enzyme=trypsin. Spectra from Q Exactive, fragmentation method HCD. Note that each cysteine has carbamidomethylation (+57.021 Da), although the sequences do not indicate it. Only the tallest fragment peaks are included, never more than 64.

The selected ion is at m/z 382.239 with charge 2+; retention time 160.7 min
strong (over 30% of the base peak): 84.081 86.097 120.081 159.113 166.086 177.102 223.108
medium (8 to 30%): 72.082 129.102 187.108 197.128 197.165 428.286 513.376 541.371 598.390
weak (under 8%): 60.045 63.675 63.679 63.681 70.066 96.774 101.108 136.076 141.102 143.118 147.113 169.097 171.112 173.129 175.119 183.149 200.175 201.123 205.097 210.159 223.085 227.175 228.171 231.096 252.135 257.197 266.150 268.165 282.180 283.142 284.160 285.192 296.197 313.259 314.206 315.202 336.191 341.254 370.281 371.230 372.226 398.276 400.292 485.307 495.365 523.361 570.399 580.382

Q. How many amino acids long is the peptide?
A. 7 residues long.

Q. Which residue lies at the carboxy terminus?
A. F = phenylalanine.

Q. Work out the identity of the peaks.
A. y1 (166.09); y2 (223.11); y3 (336.19); b2 (228.17); b3 (315.20); b4 (428.29); b5 (541.37); b6 (598.39); y2-18 (205.10); b2-18 (210.16); b5-18 (523.36); b6-18 (580.38); a1 (101.11); a2 (200.18); a4 (400.29); a5 (513.38); a6 (570.40); int. LG-28 (143.12); int. VS-28 (159.11); int. VS-18 (169.10); int. LG (171.11); int. SI-28 (173.13); int. VS (187.11); int. SI (201.12); int. IL (227.18); int. SIL-18 (296.20); int. SIL (314.21); int. SILG (371.23); S immonium (60.05); V immonium (72.08); K-17 immonium (84.08); L/I immonium (86.10); F immonium (120.08)

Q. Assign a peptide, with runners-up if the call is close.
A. KVSILGF
Assignment confidence: 0.95
Alternatives: -

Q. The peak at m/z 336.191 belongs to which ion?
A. You are looking at y3 at m/z 336.191, which corresponds to the last 3 residues (LGF), charge 1+.

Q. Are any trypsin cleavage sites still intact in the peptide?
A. 1 left uncut: after K1.

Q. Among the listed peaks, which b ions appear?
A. b2, b3, b4, b5 and b6.